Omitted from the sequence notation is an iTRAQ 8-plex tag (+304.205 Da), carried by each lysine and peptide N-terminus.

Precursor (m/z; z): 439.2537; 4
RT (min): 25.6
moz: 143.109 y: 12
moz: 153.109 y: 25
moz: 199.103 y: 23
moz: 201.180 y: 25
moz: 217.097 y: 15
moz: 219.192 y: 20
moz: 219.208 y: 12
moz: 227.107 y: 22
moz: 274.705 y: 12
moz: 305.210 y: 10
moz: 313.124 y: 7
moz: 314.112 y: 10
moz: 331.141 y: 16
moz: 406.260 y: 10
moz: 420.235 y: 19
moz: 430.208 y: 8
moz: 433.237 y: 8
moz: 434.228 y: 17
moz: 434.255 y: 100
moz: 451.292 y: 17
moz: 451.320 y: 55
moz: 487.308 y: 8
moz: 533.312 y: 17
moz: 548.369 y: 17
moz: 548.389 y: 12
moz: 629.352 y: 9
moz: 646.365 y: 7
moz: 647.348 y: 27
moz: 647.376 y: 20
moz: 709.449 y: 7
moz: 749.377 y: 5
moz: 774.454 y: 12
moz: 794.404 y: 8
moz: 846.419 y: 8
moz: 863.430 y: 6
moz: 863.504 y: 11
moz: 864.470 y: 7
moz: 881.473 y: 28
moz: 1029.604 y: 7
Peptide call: EVNFSVPEPK
Chance of being right: 99%
Backbone bonds with an ion: 8 of 9 | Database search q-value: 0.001 | Precursor neutral mass: 1752.986 Da
Fragment ions:
* 434.255 = b1
* 451.320 = y1
* 881.473 = b5
* 647.376 = b3
* 533.312 = b2
* 548.369 = y2
* 774.454 = y4
* 305.210 = tag ion
* 406.260 = a1
* 629.352 = b3-H2O
* 794.404 = b4
* 864.470 = b5-NH3
* 863.430 = b5-H2O

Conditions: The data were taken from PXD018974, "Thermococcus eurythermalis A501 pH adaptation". The sample analysed here came from Thermococcus eurythermalis. Experimental condition: strain: A501; material: cells; medium: Thermococcales rich medium; time: mid-exponential phase; mixed conditions: pH 4, pH 7 (control), pH 9; genome: CP008887-CP008888. Protease: trypsin. The measurements were made on TripleTOF 5600.